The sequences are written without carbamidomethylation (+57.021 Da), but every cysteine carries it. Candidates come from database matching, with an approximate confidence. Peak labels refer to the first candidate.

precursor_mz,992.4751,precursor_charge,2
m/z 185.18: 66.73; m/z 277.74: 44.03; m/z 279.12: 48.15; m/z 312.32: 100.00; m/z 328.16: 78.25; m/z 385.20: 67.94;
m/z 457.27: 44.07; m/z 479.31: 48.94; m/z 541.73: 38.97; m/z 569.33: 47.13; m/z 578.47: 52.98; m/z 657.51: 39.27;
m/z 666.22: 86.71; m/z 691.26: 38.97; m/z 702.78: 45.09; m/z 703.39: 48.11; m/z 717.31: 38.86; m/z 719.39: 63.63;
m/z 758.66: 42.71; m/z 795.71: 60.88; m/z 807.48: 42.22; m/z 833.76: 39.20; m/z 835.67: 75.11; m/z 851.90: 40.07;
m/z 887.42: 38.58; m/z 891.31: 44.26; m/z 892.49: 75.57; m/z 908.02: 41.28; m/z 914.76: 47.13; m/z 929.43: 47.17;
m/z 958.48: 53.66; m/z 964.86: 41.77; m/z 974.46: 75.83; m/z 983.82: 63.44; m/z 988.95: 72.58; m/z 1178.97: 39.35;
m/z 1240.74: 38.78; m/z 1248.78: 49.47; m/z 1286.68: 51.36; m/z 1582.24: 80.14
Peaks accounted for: 795.71 y_6; 835.67 b_7; 892.49 y_7; 983.82 precursor-H2O++; 1248.78 y_10; 1582.24 y_13
Best match: EWSFGEVEKPETINYR
How sure: 90%
PTMs: none
Explained intensity: 19%
Bonds covered: 5 of 15
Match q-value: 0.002
Protein: DNA-directed RNA polymerase subunit beta' (rpoC, Q9RVW0)
Observed mass: 1982.936 Da
Residues whose order the peaks leave open: E1-S3, F4-E6, E8-K9, E11-R16

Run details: The digestion used trypsin. For these spectra the fragmentation method was HCD. Fragments were measured at unit resolution, so match them within 0.5 m/z.